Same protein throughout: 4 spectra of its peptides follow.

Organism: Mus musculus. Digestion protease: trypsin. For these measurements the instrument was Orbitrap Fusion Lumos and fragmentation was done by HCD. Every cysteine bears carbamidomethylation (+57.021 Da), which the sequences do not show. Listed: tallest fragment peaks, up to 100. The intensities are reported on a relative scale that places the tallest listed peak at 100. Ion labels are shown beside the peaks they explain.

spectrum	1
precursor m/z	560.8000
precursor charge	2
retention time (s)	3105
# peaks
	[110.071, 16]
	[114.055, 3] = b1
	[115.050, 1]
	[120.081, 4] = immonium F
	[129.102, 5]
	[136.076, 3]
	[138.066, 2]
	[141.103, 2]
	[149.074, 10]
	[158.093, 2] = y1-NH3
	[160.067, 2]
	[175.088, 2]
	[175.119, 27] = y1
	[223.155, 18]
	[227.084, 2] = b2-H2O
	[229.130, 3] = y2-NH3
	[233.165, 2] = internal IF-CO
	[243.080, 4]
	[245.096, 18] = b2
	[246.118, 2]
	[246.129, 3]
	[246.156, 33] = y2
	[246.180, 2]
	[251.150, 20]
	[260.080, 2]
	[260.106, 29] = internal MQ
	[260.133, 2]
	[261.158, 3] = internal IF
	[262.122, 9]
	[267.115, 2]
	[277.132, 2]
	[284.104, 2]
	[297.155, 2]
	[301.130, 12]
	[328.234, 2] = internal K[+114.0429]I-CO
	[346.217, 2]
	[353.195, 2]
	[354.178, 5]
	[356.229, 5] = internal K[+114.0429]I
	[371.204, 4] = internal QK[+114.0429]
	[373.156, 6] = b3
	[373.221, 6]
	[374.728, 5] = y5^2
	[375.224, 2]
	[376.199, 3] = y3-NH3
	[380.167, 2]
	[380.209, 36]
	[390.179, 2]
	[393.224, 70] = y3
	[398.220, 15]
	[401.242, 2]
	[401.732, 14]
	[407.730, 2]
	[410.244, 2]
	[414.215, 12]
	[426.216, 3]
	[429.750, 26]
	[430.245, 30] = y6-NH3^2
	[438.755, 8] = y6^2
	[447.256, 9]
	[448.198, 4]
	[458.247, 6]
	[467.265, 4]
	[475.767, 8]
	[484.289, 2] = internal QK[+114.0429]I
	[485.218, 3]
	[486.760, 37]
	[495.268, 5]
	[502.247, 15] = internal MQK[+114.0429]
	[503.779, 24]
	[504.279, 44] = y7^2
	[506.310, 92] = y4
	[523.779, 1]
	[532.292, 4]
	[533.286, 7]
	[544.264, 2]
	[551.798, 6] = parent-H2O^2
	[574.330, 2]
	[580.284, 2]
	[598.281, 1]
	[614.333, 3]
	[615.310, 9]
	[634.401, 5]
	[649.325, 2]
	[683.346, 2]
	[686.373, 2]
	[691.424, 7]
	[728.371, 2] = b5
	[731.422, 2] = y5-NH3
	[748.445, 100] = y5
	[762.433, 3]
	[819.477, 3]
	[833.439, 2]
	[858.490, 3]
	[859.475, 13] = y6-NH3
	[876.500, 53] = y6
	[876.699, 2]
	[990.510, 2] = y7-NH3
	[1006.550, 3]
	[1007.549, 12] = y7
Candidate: [+42.0106]-AMQK[+114.0429]IFAR (confidence 99%)

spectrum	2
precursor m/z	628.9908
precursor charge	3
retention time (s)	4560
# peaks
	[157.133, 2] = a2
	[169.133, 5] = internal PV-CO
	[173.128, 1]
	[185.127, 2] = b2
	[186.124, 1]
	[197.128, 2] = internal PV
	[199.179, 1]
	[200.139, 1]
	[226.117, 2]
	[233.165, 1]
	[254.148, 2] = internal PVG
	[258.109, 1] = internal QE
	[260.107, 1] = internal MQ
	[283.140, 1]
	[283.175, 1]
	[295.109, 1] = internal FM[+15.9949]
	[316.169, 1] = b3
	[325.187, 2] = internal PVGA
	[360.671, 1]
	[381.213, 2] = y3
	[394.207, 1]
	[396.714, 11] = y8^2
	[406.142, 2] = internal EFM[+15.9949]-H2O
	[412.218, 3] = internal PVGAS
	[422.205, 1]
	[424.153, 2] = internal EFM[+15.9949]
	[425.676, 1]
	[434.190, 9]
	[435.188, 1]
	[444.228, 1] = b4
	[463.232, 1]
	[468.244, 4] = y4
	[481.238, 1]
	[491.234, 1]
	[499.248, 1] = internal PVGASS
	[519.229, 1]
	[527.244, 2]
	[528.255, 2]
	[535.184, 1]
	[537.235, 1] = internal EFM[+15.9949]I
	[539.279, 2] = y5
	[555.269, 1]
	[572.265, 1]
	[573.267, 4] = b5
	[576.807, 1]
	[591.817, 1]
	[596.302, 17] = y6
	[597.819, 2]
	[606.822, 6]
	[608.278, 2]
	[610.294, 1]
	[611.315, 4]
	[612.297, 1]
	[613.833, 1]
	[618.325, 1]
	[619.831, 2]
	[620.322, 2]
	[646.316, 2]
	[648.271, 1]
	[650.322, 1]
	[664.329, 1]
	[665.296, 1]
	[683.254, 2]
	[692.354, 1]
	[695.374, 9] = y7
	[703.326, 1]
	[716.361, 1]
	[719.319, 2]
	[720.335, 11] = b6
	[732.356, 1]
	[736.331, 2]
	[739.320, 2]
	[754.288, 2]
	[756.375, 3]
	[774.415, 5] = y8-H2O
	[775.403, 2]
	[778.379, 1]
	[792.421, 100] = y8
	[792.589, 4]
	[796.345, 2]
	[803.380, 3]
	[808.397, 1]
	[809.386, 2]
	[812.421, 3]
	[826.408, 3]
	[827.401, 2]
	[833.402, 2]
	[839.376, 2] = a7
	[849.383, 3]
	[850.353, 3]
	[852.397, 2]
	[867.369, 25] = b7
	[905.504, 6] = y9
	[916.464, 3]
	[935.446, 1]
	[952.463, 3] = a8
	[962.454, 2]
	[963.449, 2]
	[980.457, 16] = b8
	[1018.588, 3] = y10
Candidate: LAMQEFM[+15.9949]ILPVGASSFK (confidence 99%)

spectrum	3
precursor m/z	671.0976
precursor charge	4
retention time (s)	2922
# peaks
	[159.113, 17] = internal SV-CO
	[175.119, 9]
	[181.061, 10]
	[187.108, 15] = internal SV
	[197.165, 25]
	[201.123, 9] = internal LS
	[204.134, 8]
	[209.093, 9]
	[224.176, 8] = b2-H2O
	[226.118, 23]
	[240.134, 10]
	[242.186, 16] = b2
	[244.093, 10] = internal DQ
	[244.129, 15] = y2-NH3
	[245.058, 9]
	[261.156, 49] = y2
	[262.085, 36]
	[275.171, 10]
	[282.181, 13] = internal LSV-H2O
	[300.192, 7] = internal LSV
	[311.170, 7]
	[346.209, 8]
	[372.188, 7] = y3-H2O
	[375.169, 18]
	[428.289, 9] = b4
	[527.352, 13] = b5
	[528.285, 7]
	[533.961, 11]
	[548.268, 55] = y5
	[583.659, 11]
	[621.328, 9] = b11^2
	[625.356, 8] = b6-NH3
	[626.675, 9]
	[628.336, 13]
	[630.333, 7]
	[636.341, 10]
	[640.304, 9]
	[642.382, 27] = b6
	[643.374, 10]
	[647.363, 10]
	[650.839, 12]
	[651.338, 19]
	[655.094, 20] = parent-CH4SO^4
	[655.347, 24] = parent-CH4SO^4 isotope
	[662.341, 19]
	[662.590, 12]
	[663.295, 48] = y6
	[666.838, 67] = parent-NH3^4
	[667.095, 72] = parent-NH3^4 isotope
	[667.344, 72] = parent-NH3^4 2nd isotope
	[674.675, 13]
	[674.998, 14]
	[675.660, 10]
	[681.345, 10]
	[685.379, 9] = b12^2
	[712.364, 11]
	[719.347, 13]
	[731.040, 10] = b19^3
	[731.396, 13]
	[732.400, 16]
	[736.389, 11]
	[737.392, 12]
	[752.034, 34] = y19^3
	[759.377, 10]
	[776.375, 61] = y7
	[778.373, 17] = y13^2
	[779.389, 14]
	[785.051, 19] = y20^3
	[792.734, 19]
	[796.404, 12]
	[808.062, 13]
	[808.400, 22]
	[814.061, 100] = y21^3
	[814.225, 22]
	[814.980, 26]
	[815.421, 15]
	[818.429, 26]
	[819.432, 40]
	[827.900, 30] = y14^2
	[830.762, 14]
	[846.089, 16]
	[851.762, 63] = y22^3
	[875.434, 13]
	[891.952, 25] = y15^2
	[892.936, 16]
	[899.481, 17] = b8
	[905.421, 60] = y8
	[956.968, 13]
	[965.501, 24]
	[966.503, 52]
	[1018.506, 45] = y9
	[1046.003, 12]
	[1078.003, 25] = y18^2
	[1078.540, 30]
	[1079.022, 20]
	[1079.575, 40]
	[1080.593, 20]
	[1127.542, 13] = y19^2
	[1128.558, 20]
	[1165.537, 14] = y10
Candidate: KLSVVDQEKVDKFM[+15.9949]IELDGTENK (confidence 99%)
Probable second peptide in the scan: NM[+15.9949]LFSGTNIAAGK [z=2] - y2 204.134, b2 262.085, y3 275.171, y4 346.209, b3 375.169, y9 818.429, y10 965.501

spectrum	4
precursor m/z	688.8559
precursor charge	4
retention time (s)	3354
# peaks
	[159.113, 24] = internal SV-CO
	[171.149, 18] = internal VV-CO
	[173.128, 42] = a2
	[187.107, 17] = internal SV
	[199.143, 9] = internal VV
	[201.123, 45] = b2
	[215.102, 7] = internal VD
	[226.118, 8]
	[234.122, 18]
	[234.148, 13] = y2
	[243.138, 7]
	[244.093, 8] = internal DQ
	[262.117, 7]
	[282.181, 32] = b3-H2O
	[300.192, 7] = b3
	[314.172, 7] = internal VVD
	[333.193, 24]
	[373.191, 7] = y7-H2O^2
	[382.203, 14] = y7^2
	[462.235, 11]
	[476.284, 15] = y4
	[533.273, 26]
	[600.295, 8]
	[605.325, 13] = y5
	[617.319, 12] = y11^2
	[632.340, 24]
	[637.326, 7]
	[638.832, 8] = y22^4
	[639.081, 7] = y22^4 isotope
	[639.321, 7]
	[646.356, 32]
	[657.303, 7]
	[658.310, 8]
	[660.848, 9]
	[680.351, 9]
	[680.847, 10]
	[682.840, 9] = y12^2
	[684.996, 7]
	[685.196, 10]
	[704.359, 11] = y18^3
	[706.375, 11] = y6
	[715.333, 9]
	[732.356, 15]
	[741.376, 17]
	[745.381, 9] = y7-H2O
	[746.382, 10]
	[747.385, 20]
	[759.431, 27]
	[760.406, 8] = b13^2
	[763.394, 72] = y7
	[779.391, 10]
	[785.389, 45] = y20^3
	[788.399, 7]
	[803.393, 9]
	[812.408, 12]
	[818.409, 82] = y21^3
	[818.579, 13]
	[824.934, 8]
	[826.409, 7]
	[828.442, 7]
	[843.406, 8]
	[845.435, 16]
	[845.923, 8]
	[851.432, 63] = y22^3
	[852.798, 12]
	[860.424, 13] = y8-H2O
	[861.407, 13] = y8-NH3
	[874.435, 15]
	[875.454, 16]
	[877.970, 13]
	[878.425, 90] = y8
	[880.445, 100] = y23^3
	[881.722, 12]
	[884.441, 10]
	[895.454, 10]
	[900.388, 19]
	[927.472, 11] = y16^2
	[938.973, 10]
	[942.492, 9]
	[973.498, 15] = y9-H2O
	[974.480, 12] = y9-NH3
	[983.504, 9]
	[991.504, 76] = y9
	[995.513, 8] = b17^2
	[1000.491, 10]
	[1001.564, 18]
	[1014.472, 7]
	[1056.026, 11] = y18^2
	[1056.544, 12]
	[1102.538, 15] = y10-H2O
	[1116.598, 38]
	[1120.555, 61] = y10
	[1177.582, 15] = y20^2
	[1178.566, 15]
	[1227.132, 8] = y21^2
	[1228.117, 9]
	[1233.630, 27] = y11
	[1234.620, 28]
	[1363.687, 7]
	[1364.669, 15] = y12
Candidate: LSVVDQEKVDKFMIELDGTENKSK (confidence 99%)

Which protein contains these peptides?
Beta-enolase (Eno3, P21550).

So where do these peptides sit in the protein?
AMQKIFAR (2-9), KLSVVDQEKVDKFMIELDGTENK (81-103), LSVVDQEKVDKFMIELDGTENKSK (82-105), LAMQEFMILPVGASSFK (163-179).

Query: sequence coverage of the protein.
50 of 434 residues (12%).